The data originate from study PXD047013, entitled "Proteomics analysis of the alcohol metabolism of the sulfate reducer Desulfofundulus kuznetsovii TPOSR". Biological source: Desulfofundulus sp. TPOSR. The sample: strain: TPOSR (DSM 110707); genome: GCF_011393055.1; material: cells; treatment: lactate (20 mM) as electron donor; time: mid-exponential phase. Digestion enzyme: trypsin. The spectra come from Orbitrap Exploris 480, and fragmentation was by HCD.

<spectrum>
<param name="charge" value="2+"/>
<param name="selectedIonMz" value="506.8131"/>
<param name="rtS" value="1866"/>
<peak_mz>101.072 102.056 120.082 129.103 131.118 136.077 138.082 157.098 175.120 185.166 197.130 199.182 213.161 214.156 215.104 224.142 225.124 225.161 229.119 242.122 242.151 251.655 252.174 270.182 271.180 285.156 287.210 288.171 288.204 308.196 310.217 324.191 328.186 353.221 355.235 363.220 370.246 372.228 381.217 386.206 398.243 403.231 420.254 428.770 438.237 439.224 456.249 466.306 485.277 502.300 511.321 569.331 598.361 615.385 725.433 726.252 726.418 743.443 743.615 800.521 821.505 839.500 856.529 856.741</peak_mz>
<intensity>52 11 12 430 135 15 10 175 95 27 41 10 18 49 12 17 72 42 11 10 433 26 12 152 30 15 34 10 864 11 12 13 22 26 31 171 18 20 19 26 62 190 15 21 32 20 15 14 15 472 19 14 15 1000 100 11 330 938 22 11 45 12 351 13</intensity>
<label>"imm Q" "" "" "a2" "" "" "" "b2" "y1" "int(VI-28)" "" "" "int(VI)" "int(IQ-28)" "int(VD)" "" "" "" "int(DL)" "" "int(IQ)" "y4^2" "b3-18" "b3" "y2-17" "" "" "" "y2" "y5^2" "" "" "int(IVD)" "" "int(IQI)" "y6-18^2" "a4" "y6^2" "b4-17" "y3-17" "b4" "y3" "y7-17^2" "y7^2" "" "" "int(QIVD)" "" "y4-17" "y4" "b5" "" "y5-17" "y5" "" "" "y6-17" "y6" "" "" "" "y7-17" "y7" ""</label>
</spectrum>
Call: GVIQIVDLR
Confidence: confident
Elemental formula: C45H81N13O13 | Intensity explained: 89% | Backbone bonds with an ion: 7 of 8 | Protein: Probable GTP-binding protein EngB (engB, A0A1M6FKR1)